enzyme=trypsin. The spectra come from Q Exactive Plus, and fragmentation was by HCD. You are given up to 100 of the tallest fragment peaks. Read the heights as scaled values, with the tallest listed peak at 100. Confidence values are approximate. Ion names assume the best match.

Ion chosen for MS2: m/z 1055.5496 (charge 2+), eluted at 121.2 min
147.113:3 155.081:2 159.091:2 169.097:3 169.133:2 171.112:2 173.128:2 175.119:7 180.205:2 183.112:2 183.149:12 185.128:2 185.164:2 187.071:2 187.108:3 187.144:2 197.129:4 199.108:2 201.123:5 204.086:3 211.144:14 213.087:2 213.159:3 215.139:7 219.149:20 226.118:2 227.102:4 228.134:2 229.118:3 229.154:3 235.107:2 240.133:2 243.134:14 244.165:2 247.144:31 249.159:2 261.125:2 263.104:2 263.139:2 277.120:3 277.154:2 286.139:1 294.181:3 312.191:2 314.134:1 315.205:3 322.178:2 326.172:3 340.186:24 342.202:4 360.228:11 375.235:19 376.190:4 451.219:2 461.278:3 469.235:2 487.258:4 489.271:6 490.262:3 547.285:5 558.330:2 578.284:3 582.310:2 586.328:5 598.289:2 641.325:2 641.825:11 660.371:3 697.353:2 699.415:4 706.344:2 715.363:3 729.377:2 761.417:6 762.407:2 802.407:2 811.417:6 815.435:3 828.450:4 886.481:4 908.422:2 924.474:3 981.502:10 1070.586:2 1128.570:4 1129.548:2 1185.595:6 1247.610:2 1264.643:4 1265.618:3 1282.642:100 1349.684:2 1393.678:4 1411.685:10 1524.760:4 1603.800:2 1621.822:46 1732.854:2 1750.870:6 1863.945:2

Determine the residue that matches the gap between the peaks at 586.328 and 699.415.
Gap of 113.087 observed, consistent with residue mass 113.084 for leucine or isoleucine (L/I).

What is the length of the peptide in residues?
19 residues long.

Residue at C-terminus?
R, that is, arginine.

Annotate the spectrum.
175.119 y1 +R, 375.235 y3 +SL, 490.262 y4 +N[+0.9840], 547.285 y5 +G, 660.371 y6 +L, 761.417 y7 +T, 924.474 y8 +Y, 981.502 y9 +G, 1128.570 y10 +F, 1185.595 y11 +G, 1282.642 y12 +P, 641.825 y12^2, 1411.685 y13 +E, 706.344 y13^2, 1524.760 y14 +L, 1621.822 y15 +P, 811.417 y15^2, 1750.870 y16 +E, 1863.945 y17 +L, 247.144 b2 +FV, 360.228 b3 +L, 489.271 b4 +E, 586.328 b5 +P, 699.415 b6 +L, 828.450 b7 +E, 1349.684 b12, 1264.643 y12-H2O, 1265.618 y12-NH3, 1393.678 y13-H2O, 1603.800 y15-H2O, 802.407 y15-H2O^2, 1732.854 y16-H2O, 219.149 a2, 461.278 a4, 558.330 a5, 155.081 int PG, 171.112 int LG, 173.128 int SL-CO, 183.112 int SL-H2O, 183.149 int PL-CO, 185.164 int VL-CO, 187.144 int TL-CO, 197.129 int TL-H2O, 199.108 int EP-CO, 201.123 int SL, 211.144 int PL, 213.159 int VL, 215.139 int TL, 227.102 int EP, 243.134 int LE, 286.139 int LGN[+0.9840], 322.178 int LEP-H2O, 340.186 int LEP, 342.202 int VLE, 641.325 int PLEPGF

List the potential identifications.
{"FVLEPLEPGFGYTLGN[+0.9840]SLR": "99%"}

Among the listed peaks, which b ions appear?
b2, b3, b4, b5, b6, b7 and b12.

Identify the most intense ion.
At m/z 1282.642: y12, corresponding to the last 12 residues (PGFGYTLGNSLR), charge 1+.

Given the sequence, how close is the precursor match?
The error is +3.0 ppm relative to the theoretical m/z of 1055.5464.

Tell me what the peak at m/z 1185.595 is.
The peak at m/z 1185.595 comes from y11, that is, the last 11 residues (GFGYTLGNSLR), charge 1+.